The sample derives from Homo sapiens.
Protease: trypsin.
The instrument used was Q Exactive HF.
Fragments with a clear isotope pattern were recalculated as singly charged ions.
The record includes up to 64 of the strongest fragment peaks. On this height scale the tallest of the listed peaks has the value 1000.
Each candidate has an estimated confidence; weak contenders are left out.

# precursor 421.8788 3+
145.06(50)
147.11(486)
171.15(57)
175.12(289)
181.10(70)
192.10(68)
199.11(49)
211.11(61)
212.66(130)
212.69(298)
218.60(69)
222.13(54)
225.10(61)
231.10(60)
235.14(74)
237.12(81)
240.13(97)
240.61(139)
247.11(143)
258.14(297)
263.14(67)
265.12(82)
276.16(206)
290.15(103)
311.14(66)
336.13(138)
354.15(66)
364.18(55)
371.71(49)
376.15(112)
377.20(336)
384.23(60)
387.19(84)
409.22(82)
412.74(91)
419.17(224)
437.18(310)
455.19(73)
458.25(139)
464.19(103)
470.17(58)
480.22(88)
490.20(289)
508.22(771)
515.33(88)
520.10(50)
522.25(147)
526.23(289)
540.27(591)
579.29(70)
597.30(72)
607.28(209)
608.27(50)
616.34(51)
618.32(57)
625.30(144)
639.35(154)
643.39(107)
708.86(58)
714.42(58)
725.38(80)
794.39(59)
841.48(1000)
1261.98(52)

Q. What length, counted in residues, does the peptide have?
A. Peptide length = 11 residues.

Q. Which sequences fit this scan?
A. ESHTAVVYTEK [99%]

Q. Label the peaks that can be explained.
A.
147.11 → y1+
276.16 → y2+
377.20 → y3+
540.27 → y4+
354.15 → b3+
455.19 → b4+
526.23 → b5+
625.30 → b6+
258.14 → y2-H2O+
522.25 → y4-H2O+
336.13 → b3-H2O+
437.18 → b4-H2O+
508.22 → b5-H2O+
607.28 → b6-H2O+
597.30 → a6+
225.10 → internal-SH
231.10 → internal-TE
235.14 → internal-VY-CO
237.12 → internal-YT-CO
247.11 → internal-YT-H2O
263.14 → internal-VY
265.12 → internal-YT
409.22 → internal-HTAV

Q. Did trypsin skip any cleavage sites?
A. Zero missed sites.

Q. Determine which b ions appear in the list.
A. b3, b4, b5 and b6.